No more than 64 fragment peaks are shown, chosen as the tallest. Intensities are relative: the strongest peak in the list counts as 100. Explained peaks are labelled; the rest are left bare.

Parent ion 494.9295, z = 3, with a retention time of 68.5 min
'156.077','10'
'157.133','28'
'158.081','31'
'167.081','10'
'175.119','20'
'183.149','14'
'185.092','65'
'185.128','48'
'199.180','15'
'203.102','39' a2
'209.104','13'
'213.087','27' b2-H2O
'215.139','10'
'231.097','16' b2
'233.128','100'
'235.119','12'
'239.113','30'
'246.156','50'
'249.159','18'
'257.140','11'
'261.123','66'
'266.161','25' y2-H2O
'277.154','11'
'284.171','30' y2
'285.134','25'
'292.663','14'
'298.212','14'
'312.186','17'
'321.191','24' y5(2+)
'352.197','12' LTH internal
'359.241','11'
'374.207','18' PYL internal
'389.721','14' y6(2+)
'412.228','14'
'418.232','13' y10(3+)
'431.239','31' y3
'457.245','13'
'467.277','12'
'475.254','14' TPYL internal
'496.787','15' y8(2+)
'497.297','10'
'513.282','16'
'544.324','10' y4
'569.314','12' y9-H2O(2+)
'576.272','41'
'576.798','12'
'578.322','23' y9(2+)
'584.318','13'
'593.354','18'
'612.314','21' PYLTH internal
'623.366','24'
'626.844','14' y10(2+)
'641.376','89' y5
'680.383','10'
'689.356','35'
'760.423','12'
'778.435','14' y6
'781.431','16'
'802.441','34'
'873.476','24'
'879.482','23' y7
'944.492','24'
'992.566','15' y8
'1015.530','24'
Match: ETPYLTHPIFHK
Confidence in the match: near certain
Other contenders: nothing close
Modified residues: none
Elemental formula: C71H103N17O18
Precursor mass error: -0.0 ppm
Matched intensity: 33%
Backbone bonds with an ion: 9 of 11
Source protein: Glycine dehydrogenase (decarboxylating) (gcvP, Q5LLG8)
Neutral mass: 1481.767 Da
Further peaks fit a co-eluting peptide: AGIEGAGLSAHAYTSPHLAR (4+, m/z 495.51): y1 175.119, y2 246.156, y3 359.241, y5 593.354, y6 680.383, y7 781.431, y8 944.492, y9 1015.530

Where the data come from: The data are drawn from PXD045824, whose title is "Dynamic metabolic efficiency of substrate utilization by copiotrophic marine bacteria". The study's record names Alteromonas macleodii and Ruegeria pomeroyi DSS-3. Conditions of this sample: strain: DSS-3; material: cells; medium: acetate. Digestion was done with trypsin. Analysis was carried out on Orbitrap Fusion.